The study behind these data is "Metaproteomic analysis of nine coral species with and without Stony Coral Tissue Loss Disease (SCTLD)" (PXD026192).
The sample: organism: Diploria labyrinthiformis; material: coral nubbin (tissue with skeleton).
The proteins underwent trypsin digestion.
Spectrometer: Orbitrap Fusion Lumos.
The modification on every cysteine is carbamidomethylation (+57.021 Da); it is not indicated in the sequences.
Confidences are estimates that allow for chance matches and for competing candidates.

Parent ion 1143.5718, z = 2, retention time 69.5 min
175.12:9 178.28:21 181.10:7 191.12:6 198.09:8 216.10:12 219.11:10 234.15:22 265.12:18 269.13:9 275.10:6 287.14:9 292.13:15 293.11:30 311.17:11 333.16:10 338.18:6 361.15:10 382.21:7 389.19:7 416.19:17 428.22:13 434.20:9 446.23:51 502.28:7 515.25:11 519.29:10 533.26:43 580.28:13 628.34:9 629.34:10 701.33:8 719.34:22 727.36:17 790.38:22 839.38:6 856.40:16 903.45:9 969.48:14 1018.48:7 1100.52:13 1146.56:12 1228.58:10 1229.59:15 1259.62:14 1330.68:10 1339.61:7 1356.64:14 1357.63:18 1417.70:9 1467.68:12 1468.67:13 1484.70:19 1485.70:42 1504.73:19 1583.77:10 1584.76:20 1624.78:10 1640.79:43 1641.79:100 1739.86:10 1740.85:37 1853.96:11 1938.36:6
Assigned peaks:
* 175.12 = y1
* 338.18 = y2
* 580.28 = y4
* 727.36 = y5
* 856.40 = y6
* 969.48 = y7
* 1100.52 = y8
* 1228.58 = y9
* 1356.64 = y10
* 1484.70 = y11
* 1583.77 = y12
* 1640.79 = y13
* 1739.86 = y14
* 219.11 = b2
* 333.16 = b3
* 434.20 = b4
* 839.38 = y6-NH3
* 1339.61 = y10-NH3
* 1467.68 = y11-NH3
* 416.19 = b4-H2O
* 628.34 = b6-H2O
* 629.34 = b6-NH3
* 191.12 = a2
* 269.13 = internal ANT-H2O
* 287.14 = internal ANT
* 1229.59 = y9 M+1
* 1468.67 = y11-NH3 M+1
Matches:
* FANTLVGVQQQMLEFNQYR (99%)
Mods: none; Intensity explained: 33%; Bond coverage: 16 of 18; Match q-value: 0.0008